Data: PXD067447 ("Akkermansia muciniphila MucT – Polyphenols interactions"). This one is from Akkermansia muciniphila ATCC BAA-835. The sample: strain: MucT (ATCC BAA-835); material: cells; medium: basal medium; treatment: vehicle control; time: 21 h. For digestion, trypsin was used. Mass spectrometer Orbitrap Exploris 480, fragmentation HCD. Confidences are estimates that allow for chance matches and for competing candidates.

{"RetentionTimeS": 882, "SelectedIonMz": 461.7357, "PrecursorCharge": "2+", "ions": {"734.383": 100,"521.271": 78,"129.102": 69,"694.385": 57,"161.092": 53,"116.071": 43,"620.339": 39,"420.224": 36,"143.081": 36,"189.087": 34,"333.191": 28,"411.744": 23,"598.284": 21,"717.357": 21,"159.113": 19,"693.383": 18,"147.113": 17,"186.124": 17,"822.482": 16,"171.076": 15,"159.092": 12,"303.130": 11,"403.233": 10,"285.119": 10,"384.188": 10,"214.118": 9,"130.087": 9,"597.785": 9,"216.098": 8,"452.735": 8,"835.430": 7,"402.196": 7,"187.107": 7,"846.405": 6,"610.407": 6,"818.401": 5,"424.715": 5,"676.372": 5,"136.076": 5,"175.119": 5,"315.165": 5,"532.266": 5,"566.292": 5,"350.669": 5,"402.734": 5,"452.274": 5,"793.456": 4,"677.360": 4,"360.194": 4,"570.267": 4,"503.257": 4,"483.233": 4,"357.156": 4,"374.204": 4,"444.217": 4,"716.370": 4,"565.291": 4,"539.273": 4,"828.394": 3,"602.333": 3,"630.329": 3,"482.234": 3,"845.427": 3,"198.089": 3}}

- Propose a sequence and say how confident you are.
  STNVTSWK
Match probability: 99%

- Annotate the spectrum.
  734.383  y6
521.271  y4
129.102  y1-H2O
161.092  a2
620.339  y5
420.224  y3
189.087  b2
333.191  y2
717.357  y6-NH3
147.113  y1
186.124  int(NV-CO)
171.076  b2-H2O
159.092  imm(W)
303.130  b3
285.119  b3-H2O
384.188  b4-H2O
214.118  int(NV)
130.087  y1-NH3
216.098  int(TN)
835.430  y7
402.196  b4
818.401  y7-NH3
315.165  int(TNV)
503.257  y4-H2O
374.204  a4
716.370  y6-H2O
602.333  y5-H2O
198.089  int(TN-H2O)

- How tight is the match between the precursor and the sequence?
  Taking 461.7351 as the calculated m/z, the error equals +1.4 ppm.

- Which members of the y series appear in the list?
  y1, y2, y3, y4, y5, y6 and y7.

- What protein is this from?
  Serine/threonine protein kinase (Amuc_0196, B2UM91), residues 495 to 502.